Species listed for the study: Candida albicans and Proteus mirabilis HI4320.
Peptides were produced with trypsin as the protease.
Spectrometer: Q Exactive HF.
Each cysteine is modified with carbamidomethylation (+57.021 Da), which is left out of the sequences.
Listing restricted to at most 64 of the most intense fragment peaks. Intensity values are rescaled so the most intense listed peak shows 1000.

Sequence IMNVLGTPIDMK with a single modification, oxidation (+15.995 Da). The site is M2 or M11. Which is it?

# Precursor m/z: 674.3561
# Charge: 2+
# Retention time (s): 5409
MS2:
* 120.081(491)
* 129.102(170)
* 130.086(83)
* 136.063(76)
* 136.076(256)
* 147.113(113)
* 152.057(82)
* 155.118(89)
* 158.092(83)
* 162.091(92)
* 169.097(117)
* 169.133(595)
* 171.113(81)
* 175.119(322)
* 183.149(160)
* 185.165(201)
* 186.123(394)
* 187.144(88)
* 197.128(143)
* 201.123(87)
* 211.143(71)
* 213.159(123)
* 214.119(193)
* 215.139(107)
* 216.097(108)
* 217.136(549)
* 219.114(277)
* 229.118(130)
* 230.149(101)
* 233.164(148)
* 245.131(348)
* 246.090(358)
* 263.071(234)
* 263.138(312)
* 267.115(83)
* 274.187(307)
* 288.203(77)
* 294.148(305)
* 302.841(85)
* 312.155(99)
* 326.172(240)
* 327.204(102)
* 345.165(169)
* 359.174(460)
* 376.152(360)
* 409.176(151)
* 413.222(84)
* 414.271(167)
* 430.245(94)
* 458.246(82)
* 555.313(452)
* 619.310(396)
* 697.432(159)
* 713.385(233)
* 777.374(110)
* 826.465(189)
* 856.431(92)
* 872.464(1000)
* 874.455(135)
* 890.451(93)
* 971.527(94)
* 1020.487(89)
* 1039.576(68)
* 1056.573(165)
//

Putting the modification on M11 matches b2 at 245.131, b3 at 359.174 and y5 at 619.310; putting it on M2 does not. Site assignment: M11 (IMNVLGTPIDM[Oxidation]K).

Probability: 0.99
Peak identities:
y8-H2O 872.464
a2 217.136
b3 359.174
y5-CH4SO 555.313
y5 619.310
internal IDM[Oxidation] 376.152
b2 245.131
y2 294.148
internal PID 326.172
y7-CH4SO 713.385
y8-CH4SO 826.465
y1-H2O 129.102
y3 409.176
y1 147.113
y7 777.374
internal NVL 327.204
y2-CH4SO 230.149
a4 430.245
y9-H2O 971.527
y8 890.451
y1-NH3 130.086
b4 458.246
y10-CH4SO 1039.576